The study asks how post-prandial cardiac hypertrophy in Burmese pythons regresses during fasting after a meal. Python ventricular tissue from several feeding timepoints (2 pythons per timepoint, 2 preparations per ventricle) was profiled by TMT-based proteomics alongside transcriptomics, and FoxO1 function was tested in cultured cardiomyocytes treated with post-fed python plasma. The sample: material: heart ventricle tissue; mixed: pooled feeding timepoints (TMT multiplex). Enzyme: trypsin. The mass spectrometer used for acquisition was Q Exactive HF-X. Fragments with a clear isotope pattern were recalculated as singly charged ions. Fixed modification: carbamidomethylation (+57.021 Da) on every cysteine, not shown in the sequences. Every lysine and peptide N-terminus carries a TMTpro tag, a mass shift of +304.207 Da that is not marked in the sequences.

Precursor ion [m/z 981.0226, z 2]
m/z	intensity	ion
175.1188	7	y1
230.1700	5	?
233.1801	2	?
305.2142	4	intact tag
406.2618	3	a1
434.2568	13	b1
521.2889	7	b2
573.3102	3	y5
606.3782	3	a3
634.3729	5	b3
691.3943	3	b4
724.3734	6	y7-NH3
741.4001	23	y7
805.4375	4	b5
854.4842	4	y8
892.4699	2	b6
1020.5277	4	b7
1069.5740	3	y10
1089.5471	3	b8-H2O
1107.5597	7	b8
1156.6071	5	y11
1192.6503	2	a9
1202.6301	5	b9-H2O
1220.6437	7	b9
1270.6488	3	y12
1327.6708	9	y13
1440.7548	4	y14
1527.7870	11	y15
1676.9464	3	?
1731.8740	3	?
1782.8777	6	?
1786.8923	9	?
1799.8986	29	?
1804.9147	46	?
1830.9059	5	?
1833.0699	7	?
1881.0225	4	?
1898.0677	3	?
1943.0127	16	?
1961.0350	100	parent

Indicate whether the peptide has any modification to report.
No modification to report.

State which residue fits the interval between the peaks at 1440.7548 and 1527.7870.
Spacing 87.0322 -> serine (S), residue mass 87.0320.

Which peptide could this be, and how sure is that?
ESLGNSQSLPAGNNIR
Estimated confidence: 99%
Close rivals: n/a

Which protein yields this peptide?
Xin actin-binding repeat-containing protein 1-like (LOC103065898, A0A9F5MTW9), residues 2229 to 2244.

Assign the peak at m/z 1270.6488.
m/z 1270.6488 = y12; the last 12 residues (NSQSLPAGNNIR), charge 1+.

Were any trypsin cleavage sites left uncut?
No, none.